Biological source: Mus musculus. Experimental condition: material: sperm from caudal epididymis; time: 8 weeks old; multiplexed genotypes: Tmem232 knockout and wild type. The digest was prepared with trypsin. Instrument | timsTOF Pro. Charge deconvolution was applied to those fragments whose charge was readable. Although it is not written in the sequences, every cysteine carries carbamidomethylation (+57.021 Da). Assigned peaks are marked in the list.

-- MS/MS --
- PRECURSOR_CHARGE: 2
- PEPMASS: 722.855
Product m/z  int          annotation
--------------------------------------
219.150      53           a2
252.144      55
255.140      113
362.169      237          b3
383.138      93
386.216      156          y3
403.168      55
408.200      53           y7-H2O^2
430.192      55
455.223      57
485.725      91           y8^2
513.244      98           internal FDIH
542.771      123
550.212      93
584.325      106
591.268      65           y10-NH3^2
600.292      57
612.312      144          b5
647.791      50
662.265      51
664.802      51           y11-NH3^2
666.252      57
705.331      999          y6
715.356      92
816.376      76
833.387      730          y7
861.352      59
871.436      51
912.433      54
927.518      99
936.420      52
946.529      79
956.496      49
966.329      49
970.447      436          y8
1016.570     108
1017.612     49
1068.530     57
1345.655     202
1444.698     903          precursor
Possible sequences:
- VFDIHQGFDNPR - near certain
Molecular formula: C65H93N19O19 | Monoisotopic mass: 1443.6895 Da | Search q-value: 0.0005 | Taxon: Mus musculus | Neutral mass: 1443.695 Da